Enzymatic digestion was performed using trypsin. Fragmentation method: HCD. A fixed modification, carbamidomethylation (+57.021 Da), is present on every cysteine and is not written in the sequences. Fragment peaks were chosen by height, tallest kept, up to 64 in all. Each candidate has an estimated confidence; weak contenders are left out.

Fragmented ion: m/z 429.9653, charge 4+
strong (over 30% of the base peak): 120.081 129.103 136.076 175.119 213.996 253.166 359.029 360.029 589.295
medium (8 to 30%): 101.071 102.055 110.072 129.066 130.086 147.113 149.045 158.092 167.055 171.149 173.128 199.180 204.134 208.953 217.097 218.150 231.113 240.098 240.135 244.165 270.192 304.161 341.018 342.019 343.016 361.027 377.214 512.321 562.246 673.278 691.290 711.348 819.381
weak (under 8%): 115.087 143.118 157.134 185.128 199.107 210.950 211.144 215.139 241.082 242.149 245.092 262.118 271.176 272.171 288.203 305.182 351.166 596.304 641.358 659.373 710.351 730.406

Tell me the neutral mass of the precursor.
1715.832 Da = 4 × (m/z − 1.00728).

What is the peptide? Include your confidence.
LRLEEEQKEEEER [0.99]

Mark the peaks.
175.119 (y(1)+) | 304.161 (y(2)+) | 562.246 (y(4)+) | 691.290 (y(5)+) | 819.381 (y(6)+) | 270.192 (b(2)+) | 512.321 (b(4)+) | 641.358 (b(5)+) | 158.092 (y(1)-NH3+) | 673.278 (y(5)-H2O+) | 253.166 (b(2)-NH3+) | 101.071 (imm. Q) | 102.055 (imm. E)